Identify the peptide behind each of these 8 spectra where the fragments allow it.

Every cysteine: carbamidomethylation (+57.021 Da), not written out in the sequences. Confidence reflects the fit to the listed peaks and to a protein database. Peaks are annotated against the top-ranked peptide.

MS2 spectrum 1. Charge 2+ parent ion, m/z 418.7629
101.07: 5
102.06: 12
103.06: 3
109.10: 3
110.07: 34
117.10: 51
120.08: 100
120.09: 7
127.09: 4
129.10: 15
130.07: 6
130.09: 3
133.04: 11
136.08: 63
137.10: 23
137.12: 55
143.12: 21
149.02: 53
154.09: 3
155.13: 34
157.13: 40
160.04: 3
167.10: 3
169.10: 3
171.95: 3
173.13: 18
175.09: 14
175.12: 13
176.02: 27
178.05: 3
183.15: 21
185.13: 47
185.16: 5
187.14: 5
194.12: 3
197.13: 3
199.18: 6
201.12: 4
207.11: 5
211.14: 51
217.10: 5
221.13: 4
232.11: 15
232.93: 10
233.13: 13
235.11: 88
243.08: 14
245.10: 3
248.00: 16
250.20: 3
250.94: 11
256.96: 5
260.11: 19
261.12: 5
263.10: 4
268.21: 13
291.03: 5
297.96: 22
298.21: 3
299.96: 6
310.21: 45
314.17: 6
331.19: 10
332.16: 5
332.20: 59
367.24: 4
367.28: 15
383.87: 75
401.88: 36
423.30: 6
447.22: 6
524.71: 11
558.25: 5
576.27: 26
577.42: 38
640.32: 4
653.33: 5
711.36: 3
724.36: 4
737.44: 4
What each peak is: imm. C(cam) at 133.04; y1-H2O at 137.12; y1 at 155.13; a2 at 232.11; y2-H2O at 250.20; b2 at 260.11; y2 at 268.21; y3 at 367.28; y5 at 577.42
Candidate sequences:
- VCPLVIK[Label:13C(6)15N(2)], probability 0.80

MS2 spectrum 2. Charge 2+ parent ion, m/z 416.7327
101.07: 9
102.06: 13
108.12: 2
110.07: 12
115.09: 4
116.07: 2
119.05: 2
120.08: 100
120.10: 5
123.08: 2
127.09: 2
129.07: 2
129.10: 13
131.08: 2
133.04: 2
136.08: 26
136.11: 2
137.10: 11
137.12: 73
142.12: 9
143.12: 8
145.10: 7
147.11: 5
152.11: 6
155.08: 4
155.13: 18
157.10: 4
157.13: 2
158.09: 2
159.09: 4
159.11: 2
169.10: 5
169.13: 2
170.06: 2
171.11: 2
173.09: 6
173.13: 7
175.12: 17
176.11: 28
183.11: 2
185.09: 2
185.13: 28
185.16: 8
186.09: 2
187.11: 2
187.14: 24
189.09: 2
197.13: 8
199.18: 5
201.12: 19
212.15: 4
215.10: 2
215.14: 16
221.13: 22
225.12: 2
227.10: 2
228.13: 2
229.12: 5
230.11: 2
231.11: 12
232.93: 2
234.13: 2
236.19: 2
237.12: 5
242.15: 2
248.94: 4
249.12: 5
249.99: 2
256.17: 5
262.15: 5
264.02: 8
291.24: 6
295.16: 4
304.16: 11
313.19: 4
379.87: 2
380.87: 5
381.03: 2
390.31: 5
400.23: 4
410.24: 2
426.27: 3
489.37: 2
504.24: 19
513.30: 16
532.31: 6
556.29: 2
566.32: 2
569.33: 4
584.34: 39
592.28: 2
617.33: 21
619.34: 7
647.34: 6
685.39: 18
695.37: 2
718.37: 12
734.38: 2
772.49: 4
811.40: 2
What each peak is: imm. Q at 101.07; imm. F at 120.08; y1 at 185.13; a2 at 221.13; b2-H2O at 231.11; b2 at 249.12; y2 at 313.19; y3 at 426.27; y4 at 513.30; y5-H2O at 566.32; y5 at 584.34; y6 at 685.39
Candidate sequences:
- FTASIQR[Label:13C(6)15N(4)], probability 0.99

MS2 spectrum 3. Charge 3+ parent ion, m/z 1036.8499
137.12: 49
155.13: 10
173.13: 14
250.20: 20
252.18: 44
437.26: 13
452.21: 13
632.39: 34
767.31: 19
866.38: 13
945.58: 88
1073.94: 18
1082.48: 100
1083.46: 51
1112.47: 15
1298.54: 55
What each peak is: y1-H2O at 137.12; y1 at 155.13; a2 at 173.13; internal-LK[Label:13C(6)15N(2)] at 250.20; y2 at 252.18; y4 at 437.26; internal-PPQE at 452.21; b9 at 945.58; y20-NH3++ at 1073.94; y20++ at 1082.48; y10 at 1112.47; y12 at 1298.54
Candidate sequences:
- SILK[Label:13C(6)15N(2)]PSTPIPPQEGEEVGESSEEQDNAPK[Label:13C(6)15N(2)], probability 0.60

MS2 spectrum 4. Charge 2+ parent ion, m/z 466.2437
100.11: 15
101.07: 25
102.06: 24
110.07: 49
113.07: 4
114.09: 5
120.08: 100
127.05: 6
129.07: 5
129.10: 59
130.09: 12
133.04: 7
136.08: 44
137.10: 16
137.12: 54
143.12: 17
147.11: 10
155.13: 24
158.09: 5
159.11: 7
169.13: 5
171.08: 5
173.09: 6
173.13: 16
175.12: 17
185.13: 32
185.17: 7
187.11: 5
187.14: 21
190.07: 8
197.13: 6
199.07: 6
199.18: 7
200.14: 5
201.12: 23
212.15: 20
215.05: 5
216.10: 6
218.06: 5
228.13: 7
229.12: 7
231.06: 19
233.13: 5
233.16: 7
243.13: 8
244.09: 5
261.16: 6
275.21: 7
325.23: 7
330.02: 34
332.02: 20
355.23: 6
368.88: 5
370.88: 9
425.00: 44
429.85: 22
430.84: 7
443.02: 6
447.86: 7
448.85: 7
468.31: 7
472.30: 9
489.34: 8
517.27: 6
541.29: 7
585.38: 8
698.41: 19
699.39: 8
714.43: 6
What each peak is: imm. E at 102.06; imm. F at 120.08; imm. C(cam) at 133.04; y1-H2O at 137.12; y1 at 155.13; a2 at 190.07; y2 at 212.15; b2 at 218.06; y3 at 325.23; y4 at 472.30; y5 at 585.38; y6 at 714.43
Candidate sequences:
- GCEIFIGK[Label:13C(6)15N(2)], probability 0.85

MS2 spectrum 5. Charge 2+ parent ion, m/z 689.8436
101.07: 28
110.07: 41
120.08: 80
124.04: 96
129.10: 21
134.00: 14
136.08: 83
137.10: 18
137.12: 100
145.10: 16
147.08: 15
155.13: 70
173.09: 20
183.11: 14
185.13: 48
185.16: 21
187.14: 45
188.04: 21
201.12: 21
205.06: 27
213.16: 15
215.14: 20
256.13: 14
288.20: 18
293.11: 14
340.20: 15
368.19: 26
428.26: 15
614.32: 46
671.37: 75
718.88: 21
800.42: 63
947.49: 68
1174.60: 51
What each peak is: imm. F at 120.08; y1-H2O at 137.12; y1 at 155.13; b2 at 205.06; b5-CH4SO at 368.19; y4 at 428.26; y6 at 614.32; y8 at 800.42; y9 at 947.49
Candidate sequences:
- GM[Oxidation]GGLFSVGETTAK[Label:13C(6)15N(2)], probability 0.90

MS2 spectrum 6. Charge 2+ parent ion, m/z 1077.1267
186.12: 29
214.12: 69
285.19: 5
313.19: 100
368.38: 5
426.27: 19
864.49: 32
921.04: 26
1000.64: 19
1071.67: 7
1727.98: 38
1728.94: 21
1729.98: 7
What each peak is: a2 at 186.12; b2 at 214.12; a3 at 285.19; b3 at 313.19; b4 at 426.27; y16++ at 864.49; y17++ at 921.04; y9 at 1000.64; y10 at 1071.67; y16 at 1727.98
Candidate sequences:
- NVVLPTETEVAPAK[Label:13C(6)15N(2)]DVTLLK[Label:13C(6)15N(2)], probability 0.90

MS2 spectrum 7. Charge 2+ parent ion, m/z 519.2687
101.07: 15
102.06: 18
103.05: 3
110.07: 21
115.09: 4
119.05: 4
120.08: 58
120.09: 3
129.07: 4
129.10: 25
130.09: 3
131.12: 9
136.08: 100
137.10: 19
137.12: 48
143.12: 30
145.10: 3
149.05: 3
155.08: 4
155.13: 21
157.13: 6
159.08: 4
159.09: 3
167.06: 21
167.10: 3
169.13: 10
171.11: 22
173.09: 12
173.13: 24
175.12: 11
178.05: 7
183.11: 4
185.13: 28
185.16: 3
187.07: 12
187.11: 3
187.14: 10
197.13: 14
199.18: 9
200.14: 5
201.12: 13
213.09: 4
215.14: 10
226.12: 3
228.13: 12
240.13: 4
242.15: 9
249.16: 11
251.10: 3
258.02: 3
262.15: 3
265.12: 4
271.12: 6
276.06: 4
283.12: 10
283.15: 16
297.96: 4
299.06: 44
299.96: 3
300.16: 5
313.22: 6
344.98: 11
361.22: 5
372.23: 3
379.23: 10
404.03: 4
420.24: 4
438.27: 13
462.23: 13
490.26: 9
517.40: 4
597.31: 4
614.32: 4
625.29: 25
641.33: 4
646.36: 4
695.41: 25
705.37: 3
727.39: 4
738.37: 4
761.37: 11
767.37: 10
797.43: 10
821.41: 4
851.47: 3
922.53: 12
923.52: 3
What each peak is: a1 at 102.06; imm. Y at 136.08; a2 at 159.08; y1 at 185.13; b2 at 187.07; b3 at 300.16; y3 at 462.23; y4 at 625.29; y6 at 851.47
Candidate sequences:
- EGLLYYNR[Label:13C(6)15N(4)], probability 0.40

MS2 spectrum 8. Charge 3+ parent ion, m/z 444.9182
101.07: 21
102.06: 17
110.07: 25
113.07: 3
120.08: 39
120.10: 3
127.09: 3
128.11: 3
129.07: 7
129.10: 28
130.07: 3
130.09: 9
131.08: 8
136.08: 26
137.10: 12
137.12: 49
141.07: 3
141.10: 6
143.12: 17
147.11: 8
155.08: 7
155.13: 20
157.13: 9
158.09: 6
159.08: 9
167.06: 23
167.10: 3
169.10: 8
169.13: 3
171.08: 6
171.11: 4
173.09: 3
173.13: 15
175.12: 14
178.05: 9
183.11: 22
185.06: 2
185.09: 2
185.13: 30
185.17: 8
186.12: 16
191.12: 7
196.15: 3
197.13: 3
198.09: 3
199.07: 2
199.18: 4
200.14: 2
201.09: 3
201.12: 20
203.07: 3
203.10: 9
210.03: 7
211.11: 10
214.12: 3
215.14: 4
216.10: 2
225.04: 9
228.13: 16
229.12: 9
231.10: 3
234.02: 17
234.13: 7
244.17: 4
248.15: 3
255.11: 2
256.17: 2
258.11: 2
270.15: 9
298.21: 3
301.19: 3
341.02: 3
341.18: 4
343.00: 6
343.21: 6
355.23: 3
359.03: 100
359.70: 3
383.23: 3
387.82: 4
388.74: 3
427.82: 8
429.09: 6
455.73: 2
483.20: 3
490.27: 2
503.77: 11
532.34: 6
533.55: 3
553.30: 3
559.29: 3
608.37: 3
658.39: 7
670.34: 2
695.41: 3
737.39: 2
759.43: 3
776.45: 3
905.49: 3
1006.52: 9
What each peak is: imm. Q at 101.07; imm. E at 102.06; y1-H2O at 137.12; y1 at 155.13; a2 at 200.14; b2-NH3 at 211.11; b2 at 228.13; y2 at 270.15; y3 at 383.23; y8++ at 503.77; y9++ at 553.30; y6-NH3 at 759.43; y6 at 776.45; y7 at 905.49; y8 at 1006.52
Candidate sequences:
- LNVTEQEK[Label:13C(6)15N(2)]IDK[Label:13C(6)15N(2)], probability 0.80

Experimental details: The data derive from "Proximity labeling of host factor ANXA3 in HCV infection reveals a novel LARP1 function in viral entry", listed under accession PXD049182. The study looks for host proteins near annexin A3 (ANXA3) in hepatitis C virus-infected hepatoma cells, using BioID2 proximity labeling with SILAC quantification. ANXA3-BioID2 or BioID2-only cells, HCV-infected or uninfected, were biotin-labeled. Experimental condition: organism: Homo sapiens; hepatitis C virus; strain: Huh7.5; material: cell lysate streptavidin pull-down; extract: biotinylated proteins, streptavidin enrichment, in-gel trypsin digest. The proteins underwent trypsin digestion. Mass spectrometer Q Exactive, fragmentation HCD.